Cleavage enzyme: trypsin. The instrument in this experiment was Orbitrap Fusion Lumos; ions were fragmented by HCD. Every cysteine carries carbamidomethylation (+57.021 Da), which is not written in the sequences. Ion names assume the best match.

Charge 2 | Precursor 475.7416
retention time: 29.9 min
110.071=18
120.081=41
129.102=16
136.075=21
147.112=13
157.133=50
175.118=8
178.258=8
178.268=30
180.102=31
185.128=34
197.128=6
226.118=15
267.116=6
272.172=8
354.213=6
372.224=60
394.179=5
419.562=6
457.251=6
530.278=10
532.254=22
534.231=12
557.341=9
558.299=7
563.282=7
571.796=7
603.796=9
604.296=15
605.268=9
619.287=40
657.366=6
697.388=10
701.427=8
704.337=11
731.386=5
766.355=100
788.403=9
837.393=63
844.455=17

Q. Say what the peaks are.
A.
ion	m/z
y1 +K	147.11
y3 +PQ	372.22
y4 +C	532.25
y5 +S	619.29
y6 +F	766.36
y7 +A	837.39
b2 +IA	185.13
y1-18	129.10
y3-18	354.21
a2	157.13
int. PQ	226.12
F immonium	120.08

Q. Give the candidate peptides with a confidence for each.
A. IAFSCPQK (confidence 99%)

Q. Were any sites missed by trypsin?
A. Count: 0.

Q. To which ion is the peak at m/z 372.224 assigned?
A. Peak at m/z 372.224, assigned y3: the last 3 residues (PQK), charge 1+.

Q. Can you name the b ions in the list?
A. b2.